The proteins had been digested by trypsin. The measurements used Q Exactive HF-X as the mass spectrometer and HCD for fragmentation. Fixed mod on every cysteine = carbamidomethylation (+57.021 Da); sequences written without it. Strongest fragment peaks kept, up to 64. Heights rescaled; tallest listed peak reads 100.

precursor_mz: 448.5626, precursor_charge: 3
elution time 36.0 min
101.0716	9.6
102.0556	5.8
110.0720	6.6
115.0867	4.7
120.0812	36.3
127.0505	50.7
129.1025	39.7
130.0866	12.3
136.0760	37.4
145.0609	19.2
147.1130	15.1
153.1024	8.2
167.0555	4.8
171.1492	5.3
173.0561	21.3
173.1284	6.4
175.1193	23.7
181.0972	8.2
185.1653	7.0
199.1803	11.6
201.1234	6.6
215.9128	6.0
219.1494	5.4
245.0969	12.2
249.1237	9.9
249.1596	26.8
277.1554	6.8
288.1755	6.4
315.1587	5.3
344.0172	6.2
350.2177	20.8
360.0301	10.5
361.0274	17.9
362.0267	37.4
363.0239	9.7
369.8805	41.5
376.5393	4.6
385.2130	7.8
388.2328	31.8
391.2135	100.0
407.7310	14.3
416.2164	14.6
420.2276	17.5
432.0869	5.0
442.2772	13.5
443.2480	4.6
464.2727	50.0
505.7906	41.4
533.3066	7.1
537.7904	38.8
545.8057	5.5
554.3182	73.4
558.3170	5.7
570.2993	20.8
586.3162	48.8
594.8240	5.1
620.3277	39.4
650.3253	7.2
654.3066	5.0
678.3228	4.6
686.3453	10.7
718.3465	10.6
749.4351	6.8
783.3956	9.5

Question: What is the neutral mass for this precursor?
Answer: 1342.666 Da, which is the difference m/z − 1.00728 multiplied by 3.

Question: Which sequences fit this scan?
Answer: GDPM[Oxidation]IDRTPLGR, confident

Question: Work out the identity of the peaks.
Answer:
a2+ 145.0609
b2+ 173.0561
y1+ 175.1193
y6++ 350.2177
y10+++ 391.2135
y7++ 407.7310
y4+ 442.2772
y8++ 464.2727
y9-CH4SO++ 505.7906
y9++ 537.7904
y10-CH4SO++ 554.3182
y10++ 586.3162